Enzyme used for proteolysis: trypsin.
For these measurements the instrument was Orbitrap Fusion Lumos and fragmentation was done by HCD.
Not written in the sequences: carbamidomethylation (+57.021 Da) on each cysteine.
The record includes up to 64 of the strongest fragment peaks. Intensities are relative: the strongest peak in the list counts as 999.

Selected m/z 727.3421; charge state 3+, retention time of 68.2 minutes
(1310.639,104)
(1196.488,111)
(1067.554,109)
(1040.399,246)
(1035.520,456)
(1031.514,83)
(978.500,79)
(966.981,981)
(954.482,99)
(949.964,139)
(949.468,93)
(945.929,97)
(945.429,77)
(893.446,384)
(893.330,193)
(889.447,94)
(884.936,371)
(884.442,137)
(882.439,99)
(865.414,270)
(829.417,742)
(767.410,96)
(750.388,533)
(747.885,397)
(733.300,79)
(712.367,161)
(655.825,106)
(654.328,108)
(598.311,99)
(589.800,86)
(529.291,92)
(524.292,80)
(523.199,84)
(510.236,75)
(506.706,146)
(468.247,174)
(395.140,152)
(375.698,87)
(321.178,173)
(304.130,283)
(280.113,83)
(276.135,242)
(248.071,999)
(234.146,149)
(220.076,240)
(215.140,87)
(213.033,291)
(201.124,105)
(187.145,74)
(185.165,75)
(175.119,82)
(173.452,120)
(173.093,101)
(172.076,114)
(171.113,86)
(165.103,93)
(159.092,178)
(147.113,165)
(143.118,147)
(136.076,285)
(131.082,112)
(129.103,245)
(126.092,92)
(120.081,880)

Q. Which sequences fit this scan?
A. SCFQYALDQGKDLWFSSK - 99%

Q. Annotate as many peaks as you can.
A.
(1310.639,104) y11
(1196.488,111) n/a
(1067.554,109) y9
(1040.399,246) n/a
(1035.520,456) n/a
(1031.514,83) n/a
(978.500,79) n/a
(966.981,981) y16^2
(954.482,99) n/a
(949.964,139) n/a
(949.468,93) n/a
(945.929,97) n/a
(945.429,77) n/a
(893.446,384) y15^2
(893.330,193) n/a
(889.447,94) n/a
(884.936,371) y15-NH3^2
(884.442,137) y15-H2O^2
(882.439,99) y7
(865.414,270) y7-NH3
(829.417,742) y14^2
(767.410,96) y6
(750.388,533) y6-NH3
(747.885,397) y13^2
(733.300,79) n/a
(712.367,161) y12^2
(655.825,106) y11^2
(654.328,108) y5
(598.311,99) y10^2
(589.800,86) y10-NH3^2
(529.291,92) n/a
(524.292,80) n/a
(523.199,84) b4
(510.236,75) FQYA internal
(506.706,146) n/a
(468.247,174) y4
(395.140,152) b3
(375.698,87) y6-NH3^2
(321.178,173) y3
(304.130,283) n/a
(280.113,83) n/a
(276.135,242) FQ internal
(248.071,999) b2
(234.146,149) y2
(220.076,240) a2
(215.140,87) n/a
(213.033,291) n/a
(201.124,105) n/a
(187.145,74) n/a
(185.165,75) n/a
(175.119,82) n/a
(173.452,120) n/a
(173.093,101) n/a
(172.076,114) n/a
(171.113,86) n/a
(165.103,93) n/a
(159.092,178) immonium W
(147.113,165) y1
(143.118,147) n/a
(136.076,285) immonium Y
(131.082,112) n/a
(129.103,245) y1-H2O
(126.092,92) n/a
(120.081,880) immonium F

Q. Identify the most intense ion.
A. m/z 248.071 is identified as b2, representing the first 2 residues (SC), charge 1+.

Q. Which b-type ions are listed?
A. b2, b3 and b4.